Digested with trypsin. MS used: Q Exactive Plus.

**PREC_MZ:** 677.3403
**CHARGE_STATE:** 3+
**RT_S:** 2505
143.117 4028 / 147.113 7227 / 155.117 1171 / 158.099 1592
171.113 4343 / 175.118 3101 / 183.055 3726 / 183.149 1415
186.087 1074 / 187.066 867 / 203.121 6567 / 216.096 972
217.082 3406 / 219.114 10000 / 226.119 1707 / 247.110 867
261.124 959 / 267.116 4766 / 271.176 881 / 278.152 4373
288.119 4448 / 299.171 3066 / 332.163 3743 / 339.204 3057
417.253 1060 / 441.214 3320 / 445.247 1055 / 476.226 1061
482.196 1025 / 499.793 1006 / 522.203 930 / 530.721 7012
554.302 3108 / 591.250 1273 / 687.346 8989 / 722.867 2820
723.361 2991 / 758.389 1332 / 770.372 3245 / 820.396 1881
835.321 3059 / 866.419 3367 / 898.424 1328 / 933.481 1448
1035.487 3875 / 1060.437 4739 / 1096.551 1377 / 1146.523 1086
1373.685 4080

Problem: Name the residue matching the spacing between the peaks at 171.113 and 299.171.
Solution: gap=128.058; residue=glutamine (Q); residue mass=128.059

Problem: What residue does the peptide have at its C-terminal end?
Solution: Lysine, i.e. K.

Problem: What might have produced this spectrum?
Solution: {"LGQSEAAPLQHQTDIYMK": 0.99}

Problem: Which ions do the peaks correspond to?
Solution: 687.35 = y11²⁺ | 147.11 = y1 | 288.12 = int SEA | 278.15 = y2 | 171.11 = b2 | 1373.69 = y11 | 143.12 = a2 | 1035.49 = y8 | 217.08 = int SE | 866.42 = y15²⁺ | 441.21 = y3 | 770.37 = y6 | 554.30 = y4 | 299.17 = b3 | 339.20 = int PLQ | 722.87 = y12²⁺ | 758.39 = y13²⁺ | 898.42 = y7 | 1146.52 = y9-NH3 | 186.09 = int GQ | 482.20 = int HQTD | 216.10 = int QS | 261.12 = y2-NH3 | 271.18 = a3

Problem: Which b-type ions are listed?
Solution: b2 and b3.